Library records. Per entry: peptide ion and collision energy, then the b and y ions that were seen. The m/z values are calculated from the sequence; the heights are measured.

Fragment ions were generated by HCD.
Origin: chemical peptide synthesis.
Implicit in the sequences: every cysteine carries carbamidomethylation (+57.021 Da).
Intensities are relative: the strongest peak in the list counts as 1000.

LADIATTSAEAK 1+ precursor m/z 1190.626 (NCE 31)
147.113 80 [y1] | 185.128 100 [b2] |
218.150 230 [y2] | 300.155 1000 [b3] |
347.193 220 [y3] | 413.239 290 [b4] |
418.230 480 [y4] | 484.277 310 [b5] |
505.262 910 [y5] | 585.324 220 [b6] |
606.309 810 [y6] | 686.372 150 [b7] |
707.357 960 [y7] | 773.404 140 [b8] |
778.394 690 [y8] | 844.441 110 [b9] |
891.478 530 [y9] | 973.484 220 [b10] |
1006.505 180 [y10]

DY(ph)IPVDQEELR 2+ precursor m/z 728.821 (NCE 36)
175.119 100 [y1] | 288.203 80 [y2] |
359.064 940 [b2] | 417.246 40 [y3] |
472.148 70 [b3] | 493.251 70 [y8++] |
546.288 30 [y4] | 674.347 180 [y5] |
789.374 210 [y6] | 888.442 80 [y7] |
985.495 1000 [y8] | 1098.579 40 [y9]

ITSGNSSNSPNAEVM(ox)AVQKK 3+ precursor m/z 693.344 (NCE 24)
215.139 360 [b2] | 275.208 10 [y2] |
359.193 10 [b4] | 403.266 20 [y3] |
410.241 10 [y7++] | 473.235 30 [b5] |
560.267 20 [b6] | 573.372 10 [y5] |
615.829 70 [y11++] | 659.345 90 [y12++] |
716.367 120 [y13++] | 720.407 20 [y6] |
759.883 250 [y14++] | 803.399 280 [y15++] |
819.476 30 [y7] | 848.374 10 [b9] |
860.420 130 [y16++] | 888.931 220 [y17++] |
932.447 1000 [y18++] | 948.518 10 [y8] |
982.971 230 [y19++] | 1230.651 20 [y11]

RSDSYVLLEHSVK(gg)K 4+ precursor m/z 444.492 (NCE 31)
147.113 190 [y1] | 356.709 310 [y5++] |
359.167 280 [b3] | 389.251 170 [y2] |
421.230 170 [y6++] | 446.199 740 [b4] |
477.772 440 [y7++] | 532.275 230 [b9++] |
534.314 750 [y8++] | 575.351 250 [y4] |
583.848 260 [y9++] | 609.263 1000 [b5] |
708.331 200 [b6] | 712.410 220 [y5] |
841.453 160 [y6] | 954.537 90 [y7]

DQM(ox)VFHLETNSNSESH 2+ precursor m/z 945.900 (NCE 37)
156.077 1000 [y1] | 243.109 520 [y2] |
244.093 410 [b2] | 372.151 70 [y3] |
391.128 380 [b3] | 459.183 100 [y4] |
490.197 110 [b4] | 627.771 80 [y11++] |
660.258 60 [y6] | 774.324 100 [b6] |
875.349 110 [y8] | 887.408 40 [b7] |
1004.392 70 [y9] | 1016.451 50 [b8] |
1117.498 110 [b9] | 1254.535 80 [y11] |
1401.603 30 [y12]

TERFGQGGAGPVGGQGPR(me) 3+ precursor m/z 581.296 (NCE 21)
231.098 30 [b2] | 286.187 20 [y2] |
343.209 80 [y3] | 387.199 30 [b3] |
391.219 1000 [y8++] | 417.199 50 [b8++] |
419.730 680 [y9++] | 452.717 160 [b9++] |
455.249 80 [y10++] | 471.267 40 [y4] |
481.228 280 [b10++] | 483.759 40 [y11++] |
512.270 60 [y12++] | 528.289 190 [y5] |
529.754 110 [b11++] | 579.289 420 [b12++] |
585.310 780 [y6] | 604.810 20 [y14++] |
607.799 140 [b13++] | 636.310 20 [b14++] |
678.344 30 [y15++] | 684.379 120 [y7] |
700.339 60 [b15++] | 719.347 60 [b6] |
728.850 20 [b16++] | 756.395 80 [y16++] |
776.369 40 [b7] | 781.432 340 [y8] |
833.390 90 [b8] | 838.453 170 [y9] |
904.427 340 [b9] | 909.490 20 [y10] |
961.449 490 [b10] | 1157.570 10 [b12]

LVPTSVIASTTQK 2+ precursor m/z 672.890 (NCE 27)
147.113 10 [y1] | 213.160 60 [b2] |
477.267 10 [y4] | 498.292 40 [b5] |
564.299 50 [y5] | 566.814 1000 [y11++] |
616.348 20 [y12++] | 635.336 100 [y6] |
748.420 130 [y7] | 847.488 40 [y8] |
934.520 140 [y9] | 1035.568 60 [y10] |
1132.621 220 [y11]

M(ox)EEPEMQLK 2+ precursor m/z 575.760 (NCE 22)
147.113 120 [y1] | 260.197 70 [y2] |
277.085 490 [b2] | 373.199 90 [y6++] |
388.255 40 [y3] | 406.128 550 [b3] |
519.296 70 [y4] | 632.223 20 [b5] |
648.339 20 [y5] | 745.391 1000 [y6] |
763.264 20 [b6] | 874.434 350 [y7] |
891.322 30 [b7] | 1003.477 80 [y8]

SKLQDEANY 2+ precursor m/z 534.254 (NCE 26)
182.081 1000 [y1] | 216.134 280 [b2] |
296.124 380 [y2] | 329.218 100 [b3] |
351.177 70 [b6++] | 367.161 70 [y3] |
386.695 60 [b7++] | 443.717 70 [b8++] |
457.277 280 [b4] | 496.204 30 [y4] |
572.304 190 [b5] | 611.231 60 [y5] |
701.346 290 [b6] | 739.289 40 [y6] |
772.384 590 [b7] | 852.373 140 [y7] |
886.427 1000 [b8]

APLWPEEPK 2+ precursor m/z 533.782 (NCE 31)
147.113 20 [y1] | 169.097 260 [b2] |
244.166 300 [y2] | 282.181 200 [b3] |
373.208 40 [y3] | 393.195 20 [y6++] |
468.261 140 [b4] | 498.263 330 [y8++] |
502.251 30 [y4] | 599.304 1000 [y5] |
785.383 550 [y6] | 823.398 40 [b7] |
898.467 310 [y7] | 995.520 40 [y8]